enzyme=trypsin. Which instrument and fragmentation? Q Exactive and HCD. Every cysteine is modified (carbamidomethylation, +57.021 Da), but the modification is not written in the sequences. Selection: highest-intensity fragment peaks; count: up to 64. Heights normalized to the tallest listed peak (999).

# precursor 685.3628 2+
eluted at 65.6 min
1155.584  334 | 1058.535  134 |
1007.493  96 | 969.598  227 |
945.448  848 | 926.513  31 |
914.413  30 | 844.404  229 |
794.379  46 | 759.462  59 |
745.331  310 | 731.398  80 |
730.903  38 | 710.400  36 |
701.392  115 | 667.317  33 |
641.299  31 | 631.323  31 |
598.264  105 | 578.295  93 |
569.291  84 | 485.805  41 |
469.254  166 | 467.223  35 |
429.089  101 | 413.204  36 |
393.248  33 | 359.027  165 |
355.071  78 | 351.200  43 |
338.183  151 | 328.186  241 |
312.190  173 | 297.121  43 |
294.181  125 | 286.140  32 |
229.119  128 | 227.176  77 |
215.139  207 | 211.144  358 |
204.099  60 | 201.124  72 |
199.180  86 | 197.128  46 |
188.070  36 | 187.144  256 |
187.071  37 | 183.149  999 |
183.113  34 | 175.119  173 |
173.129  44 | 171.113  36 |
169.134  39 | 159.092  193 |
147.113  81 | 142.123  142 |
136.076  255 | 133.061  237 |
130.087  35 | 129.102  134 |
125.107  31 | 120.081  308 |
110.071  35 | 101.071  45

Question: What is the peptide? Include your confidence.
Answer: LTPITVFMEYR
Probability: 99%

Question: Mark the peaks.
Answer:
mz,ion
120.081,F immonium
136.076,Y immonium
173.129,int. TV-CO
175.119,y1
183.113,int. TV-H2O
183.149,int. PI-CO
187.144,a2
197.128,b2-H2O
201.124,int. TV
211.144,int. PI
215.139,b2
294.181,b3-H2O
312.190,b3
338.183,y2
467.223,y3
569.291,y9-H2O++
578.295,y9++
598.264,y4
745.331,y5
844.404,y6
945.448,y7
1058.535,y8
1155.584,y9

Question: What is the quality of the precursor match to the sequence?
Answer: Compared with the calculated m/z (685.3629), the error amounts to -0.1 ppm.

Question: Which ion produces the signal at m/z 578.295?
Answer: You are looking at y9++ at m/z 578.295, which corresponds to the last 9 residues (PITVFMEYR), charge 2+.